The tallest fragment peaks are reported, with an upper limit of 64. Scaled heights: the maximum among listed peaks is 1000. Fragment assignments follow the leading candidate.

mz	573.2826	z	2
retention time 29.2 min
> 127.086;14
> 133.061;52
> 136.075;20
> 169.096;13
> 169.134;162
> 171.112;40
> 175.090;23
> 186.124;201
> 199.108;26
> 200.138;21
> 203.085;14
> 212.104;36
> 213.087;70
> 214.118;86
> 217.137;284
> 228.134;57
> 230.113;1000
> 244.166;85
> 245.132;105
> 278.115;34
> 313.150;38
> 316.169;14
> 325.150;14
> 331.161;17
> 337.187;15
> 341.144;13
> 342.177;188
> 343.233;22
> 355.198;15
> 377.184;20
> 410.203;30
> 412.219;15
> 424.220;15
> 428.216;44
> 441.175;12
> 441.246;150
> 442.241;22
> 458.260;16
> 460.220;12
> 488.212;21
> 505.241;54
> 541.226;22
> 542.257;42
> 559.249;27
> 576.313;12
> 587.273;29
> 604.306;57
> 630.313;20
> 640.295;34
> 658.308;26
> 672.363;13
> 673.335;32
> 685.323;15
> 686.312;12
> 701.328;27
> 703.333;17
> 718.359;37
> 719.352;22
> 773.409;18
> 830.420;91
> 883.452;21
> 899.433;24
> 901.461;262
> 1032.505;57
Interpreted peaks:
230.11	y2
186.12	a2
342.18	b3
441.25	b4
214.12	b2
213.09	y2-NH3
604.31	b5
228.13	int VQ
505.24	int QVYN
133.06	y1
428.22	y4
542.26	y5
171.11	int PT-CO
313.15	y3-H2O
212.10	y2-H2O
278.12	int YN
410.20	y4-H2O
701.33	b6-NH3
199.11	int PT
899.43	b8-NH3
200.14	int VQ-CO
377.18	int VYN
136.08	Imm-Y
331.16	y3
424.22	b4-NH3
325.15	b3-NH3
576.31	a5
Possible peptides:
1. NVQVYNPTPN - confident, 99%
Modifications: none
Formula: C50H76N14O17
Calculated mass: 1144.5513 Da
Precursor mass error: -0.6 ppm
Intensity explained: 59%
Cleavages seen: 8 of 9
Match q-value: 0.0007
Protein match: Collagen type XII alpha 1 chain (Col12a1, A0A0G2KAJ7)

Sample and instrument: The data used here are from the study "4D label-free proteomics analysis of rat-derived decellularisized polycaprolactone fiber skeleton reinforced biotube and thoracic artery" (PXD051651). The sample was sourced from Rattus norvegicus. Experimental condition: material: decellularized polycaprolactone fiber reinforced biotube. Protease for the digest: trypsin. Spectra were recorded on Orbitrap Fusion using HCD fragmentation.